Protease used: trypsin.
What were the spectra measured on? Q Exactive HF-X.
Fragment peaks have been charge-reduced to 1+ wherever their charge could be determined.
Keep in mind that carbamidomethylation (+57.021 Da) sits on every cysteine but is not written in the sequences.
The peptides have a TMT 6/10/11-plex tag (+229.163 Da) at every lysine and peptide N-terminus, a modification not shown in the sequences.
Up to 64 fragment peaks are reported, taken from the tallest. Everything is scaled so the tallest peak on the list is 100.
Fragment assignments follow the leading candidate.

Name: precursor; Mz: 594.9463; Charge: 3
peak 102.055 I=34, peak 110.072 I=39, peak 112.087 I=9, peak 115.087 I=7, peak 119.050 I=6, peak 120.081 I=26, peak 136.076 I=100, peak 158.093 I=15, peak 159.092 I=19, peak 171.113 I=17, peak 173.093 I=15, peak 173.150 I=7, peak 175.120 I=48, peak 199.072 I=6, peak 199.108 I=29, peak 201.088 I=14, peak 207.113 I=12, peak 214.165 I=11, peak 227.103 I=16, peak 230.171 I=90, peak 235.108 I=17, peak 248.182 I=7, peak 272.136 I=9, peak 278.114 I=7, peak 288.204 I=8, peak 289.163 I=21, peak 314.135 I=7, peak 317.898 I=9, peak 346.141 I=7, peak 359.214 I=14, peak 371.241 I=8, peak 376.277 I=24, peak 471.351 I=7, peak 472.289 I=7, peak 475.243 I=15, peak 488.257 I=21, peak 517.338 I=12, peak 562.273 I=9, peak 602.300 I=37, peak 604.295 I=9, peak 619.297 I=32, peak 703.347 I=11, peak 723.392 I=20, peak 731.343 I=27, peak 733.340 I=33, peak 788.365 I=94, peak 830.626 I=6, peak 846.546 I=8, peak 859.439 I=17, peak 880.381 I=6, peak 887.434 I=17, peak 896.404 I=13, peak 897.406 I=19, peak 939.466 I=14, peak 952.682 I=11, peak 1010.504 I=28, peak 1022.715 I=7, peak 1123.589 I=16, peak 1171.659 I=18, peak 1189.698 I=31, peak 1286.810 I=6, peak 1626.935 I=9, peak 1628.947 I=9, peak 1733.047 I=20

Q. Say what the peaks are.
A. 175.120: y1, 289.163: y3, 475.243: y4, 562.273: y5, 619.297: y6, 733.340: y7, 896.404: y8, 359.214: b1, 488.257: b2, 602.300: b3, 731.343: b4, 788.365: b5, 887.434: b6, 158.093: y1-NH3, 272.136: y3-NH3, 703.347: a4, 859.439: a6, 278.114: internal YN, 102.055: E immonium, 112.087: R-NH3 immonium, 136.076: Y immonium, 159.092: W immonium, 230.171: intact tag

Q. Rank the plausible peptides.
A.
#1 EENEGVYNGSWGGR, 99%

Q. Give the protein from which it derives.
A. Alpha-aminoadipic semialdehyde dehydrogenase (ALDH7A1, P49419), residues 49 to 62.

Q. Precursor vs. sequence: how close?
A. m/z calculated: 594.9463. Resulting error: -0.1 ppm.

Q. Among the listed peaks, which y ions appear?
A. y1, y3, y4, y5, y6, y7 and y8.

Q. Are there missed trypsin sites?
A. None.